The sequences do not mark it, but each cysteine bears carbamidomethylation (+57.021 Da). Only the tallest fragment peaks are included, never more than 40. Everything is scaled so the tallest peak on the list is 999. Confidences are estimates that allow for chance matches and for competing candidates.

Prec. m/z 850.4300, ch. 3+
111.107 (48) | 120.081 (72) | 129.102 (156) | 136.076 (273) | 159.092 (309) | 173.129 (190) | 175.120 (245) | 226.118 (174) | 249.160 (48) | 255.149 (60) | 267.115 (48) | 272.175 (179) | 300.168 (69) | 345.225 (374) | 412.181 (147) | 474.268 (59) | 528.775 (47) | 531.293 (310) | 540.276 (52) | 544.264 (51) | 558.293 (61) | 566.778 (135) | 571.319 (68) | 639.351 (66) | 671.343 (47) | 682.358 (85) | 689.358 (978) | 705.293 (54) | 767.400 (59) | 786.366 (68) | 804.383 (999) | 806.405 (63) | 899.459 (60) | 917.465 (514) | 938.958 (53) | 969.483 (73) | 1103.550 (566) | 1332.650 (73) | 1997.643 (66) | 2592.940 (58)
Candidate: SLPQGEKVQ(deam)AMYIWIDGTGEGLR (45%); or SLPQGEKVQAMYIWIDGTGEGLR picked at isotope +1 (35%); or SLPQ(deam)GEKVQAMYIWIDGTGEGLR (10%)
Taxon: Homo sapiens | Precursor neutral mass: 2548.268 Da
Fragment ions under the best match: 804.38: y8; 689.36: y7; 1103.55: y10; 917.47: y9; 345.23: y3; 531.29: y5; 159.09: immonium W; 136.08: immonium Y; 175.12: y1; 173.13: a2; 272.18: int(IW-CO); 226.12: int(PQ); 412.18: int(PQGE); 969.48: y17++; 300.17: int(IW); 786.37: y8-H2O; 639.35: int(PQGEKV); 899.46: y9-H2O; 474.27: y4; 540.28: int(PQGEK); 671.34: y7-H2O

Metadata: The material is from Homo sapiens. Peptide fragmentation: HCD.